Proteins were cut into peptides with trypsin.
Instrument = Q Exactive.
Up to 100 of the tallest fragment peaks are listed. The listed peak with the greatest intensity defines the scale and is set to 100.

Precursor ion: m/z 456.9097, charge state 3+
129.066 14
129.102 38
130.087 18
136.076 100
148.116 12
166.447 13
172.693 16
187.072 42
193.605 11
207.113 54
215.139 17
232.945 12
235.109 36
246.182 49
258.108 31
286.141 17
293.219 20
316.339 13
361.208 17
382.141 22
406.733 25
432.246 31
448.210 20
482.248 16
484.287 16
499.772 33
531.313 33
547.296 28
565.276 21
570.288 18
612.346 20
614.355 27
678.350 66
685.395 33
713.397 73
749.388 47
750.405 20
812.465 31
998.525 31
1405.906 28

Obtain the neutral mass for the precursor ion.
The calculation (m/z − 1.00728) × 3 returns 1367.707 Da.

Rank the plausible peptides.
AGEIGEVTQVHTK (very strong, 99%)

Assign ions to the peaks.
129.066 [b(2)], 129.102 [y(1)-H2O], 130.087 [y(1)-NH3], 258.108 [b(3)], 286.141 [int GEV], 406.733 [y(7) 2+], 484.287 [y(4)], 499.772 [y(9) 2+], 547.296 [y(10)-H2O 2+], 612.346 [y(5)], 713.397 [y(6)], 812.465 [y(7)], 998.525 [y(9)]

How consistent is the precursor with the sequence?
theoretical_mz=456.9088; error=+2.0 ppm.

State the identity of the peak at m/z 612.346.
m/z 612.346 represents y(5), namely the last 5 residues (QVHTK), charge 1+.